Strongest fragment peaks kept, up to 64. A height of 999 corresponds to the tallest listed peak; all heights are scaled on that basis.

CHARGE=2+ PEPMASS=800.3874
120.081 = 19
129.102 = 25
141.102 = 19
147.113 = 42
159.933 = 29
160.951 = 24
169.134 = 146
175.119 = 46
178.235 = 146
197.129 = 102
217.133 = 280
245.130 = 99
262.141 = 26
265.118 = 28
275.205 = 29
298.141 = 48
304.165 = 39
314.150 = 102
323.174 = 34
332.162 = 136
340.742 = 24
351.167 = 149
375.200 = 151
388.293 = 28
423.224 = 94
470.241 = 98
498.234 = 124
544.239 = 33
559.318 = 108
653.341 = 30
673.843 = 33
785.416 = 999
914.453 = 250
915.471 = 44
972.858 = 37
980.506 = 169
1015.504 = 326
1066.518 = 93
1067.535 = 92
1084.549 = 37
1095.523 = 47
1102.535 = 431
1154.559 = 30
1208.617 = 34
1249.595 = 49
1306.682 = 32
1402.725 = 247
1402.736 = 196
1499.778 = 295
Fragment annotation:
* 120.081 = imm. F
* 175.119 = y(1)
* 217.133 = int PF-CO
* 245.130 = int PF
* 298.141 = int PEA
* 304.165 = y(2)
* 314.150 = int PFS-H2O
* 323.174 = a(4)
* 332.162 = int PFS
* 351.167 = b(4)
* 375.200 = y(3)
* 470.241 = a(5)
* 498.234 = b(5)
* 559.318 = y(5)
* 785.416 = y(7)
* 914.453 = y(8)
* 1015.504 = y(9)
* 1102.535 = y(10)
* 1249.595 = y(11)
Best match: [-17.0265]-QAAPFSTEPEAIAER
ID confidence: confident
Mods: cyclisation to pyroglutamate on the N-terminus
Formula: C70H106N18O25
Theoretical neutral mass: 1598.7577 Da
Mass error: +1.6 ppm
Backbone bonds with an ion: 9 of 14
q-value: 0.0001
Order taken from the database: Q1-P4, P9-E10, A11-I12

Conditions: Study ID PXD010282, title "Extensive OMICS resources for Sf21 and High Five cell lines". Species listed for the study: Spodoptera frugiperda and Trichoplusia ni. Experimental condition: strain: High Five; material: cells; extract: tryptic peptides, high pH reversed-phase prefractionated; method: MaxQuant Andromeda peak list, HCD FTMS. For digestion, trypsin was used. Fragment peaks have been charge-reduced to 1+ wherever their charge could be determined.